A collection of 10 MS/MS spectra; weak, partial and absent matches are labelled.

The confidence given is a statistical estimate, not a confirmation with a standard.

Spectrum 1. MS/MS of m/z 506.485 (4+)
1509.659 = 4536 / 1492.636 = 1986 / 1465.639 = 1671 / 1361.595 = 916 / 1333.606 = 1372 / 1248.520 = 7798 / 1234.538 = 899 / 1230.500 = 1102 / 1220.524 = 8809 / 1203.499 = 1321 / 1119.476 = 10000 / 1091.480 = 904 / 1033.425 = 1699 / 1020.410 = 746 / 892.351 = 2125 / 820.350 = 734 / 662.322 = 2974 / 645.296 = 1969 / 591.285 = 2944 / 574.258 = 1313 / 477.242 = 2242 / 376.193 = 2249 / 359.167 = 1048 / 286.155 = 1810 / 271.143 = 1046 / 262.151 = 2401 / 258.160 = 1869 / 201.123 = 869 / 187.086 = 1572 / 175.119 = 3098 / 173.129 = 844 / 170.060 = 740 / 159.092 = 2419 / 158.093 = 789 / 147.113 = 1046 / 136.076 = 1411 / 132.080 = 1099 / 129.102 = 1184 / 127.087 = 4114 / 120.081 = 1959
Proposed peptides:
1) VWLDPNEINEIANTNSR and a calcium ion in place of two protons (+37.947 Da), position not fixed by the fragments [90%]
Precursor neutral mass: 2021.911 Da
Peak annotations: 158.093 y1-NH3 | 159.092 immonium W | 175.119 y1 | 258.160 a2 | 262.151 y2 | 286.155 b2 | 359.167 y3-NH3 | 376.193 y3 | 477.242 y4 | 574.258 y5-NH3 | 591.285 y5 | 645.296 y6-NH3 | 662.322 y6 | 892.351 b7 | 1091.480 a9 | 1119.476 b9 | 1220.524 a10 | 1230.500 b10-H2O | 1248.520 b10 | 1333.606 a11 | 1361.595 b11 | 1492.636 y13-NH3 | 1509.659 y13

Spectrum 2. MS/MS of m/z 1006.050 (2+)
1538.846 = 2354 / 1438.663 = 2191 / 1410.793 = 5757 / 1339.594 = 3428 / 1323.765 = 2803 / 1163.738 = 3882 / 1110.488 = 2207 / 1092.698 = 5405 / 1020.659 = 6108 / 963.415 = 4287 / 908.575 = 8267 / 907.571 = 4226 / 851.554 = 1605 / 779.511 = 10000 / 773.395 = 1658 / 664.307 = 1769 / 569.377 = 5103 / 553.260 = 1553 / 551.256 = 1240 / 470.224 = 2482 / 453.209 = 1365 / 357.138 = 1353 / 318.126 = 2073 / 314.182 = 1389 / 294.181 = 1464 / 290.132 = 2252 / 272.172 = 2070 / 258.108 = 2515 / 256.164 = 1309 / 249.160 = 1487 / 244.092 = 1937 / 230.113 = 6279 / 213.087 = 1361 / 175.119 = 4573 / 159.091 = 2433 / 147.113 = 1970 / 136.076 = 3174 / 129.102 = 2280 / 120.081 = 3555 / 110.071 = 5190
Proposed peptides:
1) GGVGAEQSC[Carbamidomethyl]AALGAPLPALLR as its M+3 isotope [75%]
2) GGVGAEQ[Deamidated]SC[Carbamidomethyl]AALGAPLPALLR as its M+2 isotope [10%]
Precursor neutral mass: 2010.085 Da (M+3 peak)
Peak annotations, assuming the first: 175.119 y1 | 256.164 int. AAL | 258.108 int. GAE | 453.209 b6-H2O | 569.377 y5 | 779.511 y7 | 907.571 y9 | 908.575 y9 isotope | 1020.659 y10

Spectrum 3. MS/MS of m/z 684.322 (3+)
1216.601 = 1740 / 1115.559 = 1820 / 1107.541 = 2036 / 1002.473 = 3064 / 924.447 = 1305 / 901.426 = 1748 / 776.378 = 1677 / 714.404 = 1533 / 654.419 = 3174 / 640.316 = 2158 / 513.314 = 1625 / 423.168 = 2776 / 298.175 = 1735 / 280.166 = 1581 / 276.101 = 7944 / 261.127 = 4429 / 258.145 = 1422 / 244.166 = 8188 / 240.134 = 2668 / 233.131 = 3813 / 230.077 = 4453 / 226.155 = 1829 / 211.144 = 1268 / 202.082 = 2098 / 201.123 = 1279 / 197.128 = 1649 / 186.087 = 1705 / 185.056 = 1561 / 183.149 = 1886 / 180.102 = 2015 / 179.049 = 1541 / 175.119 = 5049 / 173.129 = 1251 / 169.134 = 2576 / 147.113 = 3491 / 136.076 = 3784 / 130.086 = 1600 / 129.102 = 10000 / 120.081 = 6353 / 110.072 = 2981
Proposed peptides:
1) DNFSVSNATLTAW[Trp->Kynurenin]HEQAR [40%]
Precursor neutral mass: 2049.944 Da
Peak annotations: 110.072 immonium H | 120.081 immonium F | 175.119 y1 | 202.082 a2 | 230.077 b2 | 640.316 y5 | 901.426 y7 | 1002.473 y8 | 1115.559 y9 | 1216.601 y10

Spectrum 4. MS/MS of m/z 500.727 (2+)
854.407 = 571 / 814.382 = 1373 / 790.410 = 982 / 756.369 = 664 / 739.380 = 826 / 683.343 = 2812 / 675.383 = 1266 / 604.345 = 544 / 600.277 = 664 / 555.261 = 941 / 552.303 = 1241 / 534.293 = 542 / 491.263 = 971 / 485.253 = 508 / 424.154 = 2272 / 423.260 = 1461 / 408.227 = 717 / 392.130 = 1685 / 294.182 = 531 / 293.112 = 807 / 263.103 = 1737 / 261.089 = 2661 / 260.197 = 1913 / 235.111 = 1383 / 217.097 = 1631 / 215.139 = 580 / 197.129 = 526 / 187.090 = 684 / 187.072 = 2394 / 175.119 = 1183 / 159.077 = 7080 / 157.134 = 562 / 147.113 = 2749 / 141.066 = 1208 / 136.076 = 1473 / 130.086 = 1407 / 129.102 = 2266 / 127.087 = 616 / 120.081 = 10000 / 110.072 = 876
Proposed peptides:
1) DAMMEYLK [99%]
PTMs: none; Calculated mass: 999.4405 Da; Intensity explained: 48%; Precursor neutral mass: 999.439 Da; Termini: one end was not made by the enzyme; Stretches of unproven order: D1-A2
Peak annotations: 129.102 y1-H2O | 130.086 y1-NH3 | 136.076 immonium Y | 147.113 y1 | 159.077 a2 | 187.072 b2 | 260.197 y2 | 392.130 int. MME | 423.260 y3 | 424.154 int. MEY | 534.293 y4-H2O | 552.303 y4 | 683.343 y5 | 814.382 y6

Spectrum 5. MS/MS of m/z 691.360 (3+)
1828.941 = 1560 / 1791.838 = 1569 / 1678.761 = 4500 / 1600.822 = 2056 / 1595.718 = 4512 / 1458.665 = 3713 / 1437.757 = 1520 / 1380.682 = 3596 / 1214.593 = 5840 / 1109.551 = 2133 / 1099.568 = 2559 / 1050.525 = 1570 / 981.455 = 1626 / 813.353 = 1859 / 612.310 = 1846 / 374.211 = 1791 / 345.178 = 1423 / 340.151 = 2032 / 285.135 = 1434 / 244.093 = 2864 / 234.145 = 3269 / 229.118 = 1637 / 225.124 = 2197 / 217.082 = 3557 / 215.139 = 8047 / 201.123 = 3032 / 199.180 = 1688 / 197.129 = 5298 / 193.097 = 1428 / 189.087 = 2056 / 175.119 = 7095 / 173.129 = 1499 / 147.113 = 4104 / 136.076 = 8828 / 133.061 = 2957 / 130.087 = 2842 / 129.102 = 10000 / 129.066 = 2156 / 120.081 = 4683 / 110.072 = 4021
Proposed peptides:
1) EIDLYTVKKEDLNFESK as its M+1 isotope [90%]
PTMs: none; Calculated mass: 2070.0521 Da; Intensity explained: 43%; Precursor neutral mass: 2071.058 Da (M+1 peak); Stretches of unproven order: E1-I2, D3-L4, T6-K8, E10-E15
Peak annotations: 120.081 immonium F | 129.102 y1-H2O | 130.087 y1-NH3 | 136.076 immonium Y | 147.113 y1 | 215.139 a2 | 225.124 b2-H2O | 234.145 y2 | 340.151 b3-H2O | 345.178 y3-H2O | 981.455 y8 | 1109.551 y9 | 1437.757 y12 | 1600.822 y13 | 1828.941 y15

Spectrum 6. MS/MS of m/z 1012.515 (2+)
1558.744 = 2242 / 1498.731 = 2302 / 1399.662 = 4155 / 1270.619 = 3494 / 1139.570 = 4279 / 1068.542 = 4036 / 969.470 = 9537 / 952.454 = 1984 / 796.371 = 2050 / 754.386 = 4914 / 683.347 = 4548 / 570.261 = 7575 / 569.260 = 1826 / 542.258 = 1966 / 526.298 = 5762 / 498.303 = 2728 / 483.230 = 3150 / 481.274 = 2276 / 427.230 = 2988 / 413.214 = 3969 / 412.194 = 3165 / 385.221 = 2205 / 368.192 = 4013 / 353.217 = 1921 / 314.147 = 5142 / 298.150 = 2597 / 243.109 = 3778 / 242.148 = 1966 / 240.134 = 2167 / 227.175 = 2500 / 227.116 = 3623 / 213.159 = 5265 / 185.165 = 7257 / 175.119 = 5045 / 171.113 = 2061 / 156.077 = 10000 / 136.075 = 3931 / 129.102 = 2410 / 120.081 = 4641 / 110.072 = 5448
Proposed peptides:
1) LVAGGGAVEMAVSQALSANAAH [99%]
PTMs: none; Calculated mass: 2023.0157 Da; Intensity explained: 66%; Source protein: T-complex protein 1 subunit gamma (LOC118274007, A0A2H1VVJ7); Location: 408-429; Organism: Spodoptera frugiperda; Precursor neutral mass: 2023.015 Da; Termini: one end was not made by the enzyme; Stretches of unproven order: L1-V2, A3-A7, S13-Q14
Peak annotations: 110.072 immonium H | 156.077 y1 | 171.113 int. VA | 185.165 a2 | 213.159 b2 | 227.116 y2 | 243.109 int. AGGG | 298.150 y3 | 412.194 y4 | 483.230 y5 | 498.303 a7 | 526.298 b7 | 570.261 y6 | 683.347 y7 | 754.386 y8 | 952.454 y10-NH3 | 969.470 y10 | 1068.542 y11 | 1139.570 y12 | 1270.619 y13 | 1399.662 y14 | 1498.731 y15

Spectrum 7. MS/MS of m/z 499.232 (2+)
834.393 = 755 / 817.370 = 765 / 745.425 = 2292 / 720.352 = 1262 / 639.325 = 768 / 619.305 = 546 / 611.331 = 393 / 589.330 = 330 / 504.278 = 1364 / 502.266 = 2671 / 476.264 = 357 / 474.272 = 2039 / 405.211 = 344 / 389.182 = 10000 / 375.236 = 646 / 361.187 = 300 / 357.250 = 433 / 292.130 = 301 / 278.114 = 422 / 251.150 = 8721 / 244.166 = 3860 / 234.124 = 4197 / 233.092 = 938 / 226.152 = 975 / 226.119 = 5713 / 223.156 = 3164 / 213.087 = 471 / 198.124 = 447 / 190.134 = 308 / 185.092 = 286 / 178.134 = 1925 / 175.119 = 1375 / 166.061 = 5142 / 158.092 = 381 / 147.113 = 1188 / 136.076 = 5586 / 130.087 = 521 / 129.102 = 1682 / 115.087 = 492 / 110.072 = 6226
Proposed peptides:
1) YNTDESIR [98%]
PTMs: none; Calculated mass: 996.4512 Da; Intensity explained: 16%; Precursor neutral mass: 996.449 Da; Termini: one end was not made by the enzyme; Stretches of unproven order: S6-I7
Peak annotations: 136.076 immonium Y | 158.092 y1-NH3 | 175.119 y1 | 278.114 b2 | 375.236 y3 | 504.278 y4 | 619.305 y5 | 720.352 y6 | 817.370 y7-NH3 | 834.393 y7

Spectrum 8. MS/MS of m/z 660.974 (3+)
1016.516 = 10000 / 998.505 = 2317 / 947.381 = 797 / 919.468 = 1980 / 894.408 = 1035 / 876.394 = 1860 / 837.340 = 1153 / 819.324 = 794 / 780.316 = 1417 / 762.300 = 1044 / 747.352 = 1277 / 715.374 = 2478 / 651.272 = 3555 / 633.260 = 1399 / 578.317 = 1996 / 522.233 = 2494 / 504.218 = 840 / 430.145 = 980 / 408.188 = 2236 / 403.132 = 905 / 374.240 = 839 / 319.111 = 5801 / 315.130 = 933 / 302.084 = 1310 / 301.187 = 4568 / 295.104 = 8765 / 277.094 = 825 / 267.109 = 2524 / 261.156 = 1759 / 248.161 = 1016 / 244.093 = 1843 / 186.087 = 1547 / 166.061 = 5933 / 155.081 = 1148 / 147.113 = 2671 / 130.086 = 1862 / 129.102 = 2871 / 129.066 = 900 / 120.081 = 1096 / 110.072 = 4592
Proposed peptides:
1) [Formyl]-HELNEEGQPGFHTQTTK [90%]
PTMs: formylation on the N-terminus; Calculated mass: 1979.8973 Da; Intensity explained: 77%; Precursor neutral mass: 1979.900 Da; Stretches of unproven order: G10-F11, T13-T15
Peak annotations: 110.072 immonium H | 120.081 immonium F | 129.102 y1-H2O | 130.086 y1-NH3 | 147.113 y1 | 155.081 int. PG | 166.061 b1 | 186.087 int. GQ | 244.093 int. NE | 248.161 y2 | 267.109 a2 | 277.094 b2-H2O | 295.104 b2 | 315.130 int. EGQ | 408.188 b3 | 504.218 b4-H2O | 522.233 b4 | 578.317 y5 | 633.260 b5-H2O | 651.272 b5 | 715.374 y6 | 762.300 b6-H2O | 780.316 b6 | 819.324 b7-H2O | 837.340 b7 | 919.468 y8 | 947.381 b8-H2O | 998.505 y9-H2O | 1016.516 y9

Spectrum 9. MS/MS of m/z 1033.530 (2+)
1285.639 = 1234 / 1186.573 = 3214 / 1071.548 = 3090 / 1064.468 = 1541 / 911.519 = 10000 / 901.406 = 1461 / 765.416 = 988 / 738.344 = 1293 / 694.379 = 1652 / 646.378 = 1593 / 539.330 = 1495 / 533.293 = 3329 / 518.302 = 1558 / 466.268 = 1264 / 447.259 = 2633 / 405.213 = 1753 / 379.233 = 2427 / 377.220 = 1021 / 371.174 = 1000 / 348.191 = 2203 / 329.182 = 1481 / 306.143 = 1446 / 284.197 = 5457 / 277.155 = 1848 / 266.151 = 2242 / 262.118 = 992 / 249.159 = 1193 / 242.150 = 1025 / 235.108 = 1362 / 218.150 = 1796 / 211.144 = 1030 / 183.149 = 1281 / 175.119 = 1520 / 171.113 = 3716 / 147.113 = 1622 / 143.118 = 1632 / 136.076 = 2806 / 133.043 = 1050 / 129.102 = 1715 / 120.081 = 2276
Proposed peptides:
1) AVIYAFNVDC[Carbamidomethyl]PPALSVEAK as its M+2 isotope [99%]
PTMs: carbamidomethylation on C10; Calculated mass: 2063.0398 Da; Intensity explained: 77%; Precursor neutral mass: 2065.045 Da (M+2 peak); Stretches of unproven order: A1-V2, F6-N7, P11-A13, S15-E17
Peak annotations: 120.081 immonium F | 129.102 y1-H2O | 133.043 immonium C(cam) | 136.076 immonium Y | 143.118 a2 | 147.113 y1 | 171.113 b2 | 218.150 y2 | 235.108 int. YA | 249.159 int. IY-CO | 262.118 int. FN | 266.151 int. PPA | 277.155 int. IY | 284.197 b3 | 329.182 y3-H2O | 348.191 int. IYA | 379.233 int. PPAL | 447.259 b4 | 466.268 int. PPALS | 518.302 b5 | 533.293 y5 | 646.378 y6 | 911.519 y9 | 1071.548 y10 | 1186.573 y11 | 1285.639 y12

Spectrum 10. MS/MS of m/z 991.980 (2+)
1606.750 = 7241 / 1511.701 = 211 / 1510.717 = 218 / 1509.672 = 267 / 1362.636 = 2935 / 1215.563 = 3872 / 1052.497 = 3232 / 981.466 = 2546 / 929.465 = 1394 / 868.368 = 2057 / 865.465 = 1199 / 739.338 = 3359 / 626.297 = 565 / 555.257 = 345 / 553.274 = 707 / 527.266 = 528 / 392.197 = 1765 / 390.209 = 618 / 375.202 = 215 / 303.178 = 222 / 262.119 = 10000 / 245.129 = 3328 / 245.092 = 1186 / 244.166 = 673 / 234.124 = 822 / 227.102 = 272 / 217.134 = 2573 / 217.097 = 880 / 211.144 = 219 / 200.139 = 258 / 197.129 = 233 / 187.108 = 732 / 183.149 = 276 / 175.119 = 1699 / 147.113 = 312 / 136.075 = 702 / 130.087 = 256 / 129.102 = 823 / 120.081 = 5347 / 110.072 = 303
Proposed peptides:
1) FNIPFFYALEGEYSQR as its M+2 isotope [99%]
PTMs: none; Calculated mass: 1979.9418 Da; Intensity explained: 89%; Precursor neutral mass: 1981.945 Da (M+2 peak); Stretches of unproven order: F1-N2, P4-F5, G11-E12
Peak annotations: 120.081 immonium F | 136.075 immonium Y | 175.119 y1 | 183.149 int. IP-CO | 211.144 int. IP | 217.134 int. PF-CO | 234.124 a2 | 245.092 b2-NH3 | 245.129 int. PF | 262.119 b2 | 303.178 y2 | 375.202 b3 | 390.209 y3 | 392.197 int. PFF | 553.274 y4 | 555.257 int. PFFY | 626.297 int. PFFYA | 739.338 y6 | 868.368 y7 | 929.465 b7 | 981.466 y8 | 1052.497 y9 | 1215.563 y10 | 1362.636 y11 | 1606.750 y13

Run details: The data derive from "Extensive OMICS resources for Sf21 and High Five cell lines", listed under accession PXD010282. The study's record names Spodoptera frugiperda and Trichoplusia ni. The protease here was trypsin. Where isotope peaks gave a fragment's charge, it was converted to its singly charged m/z.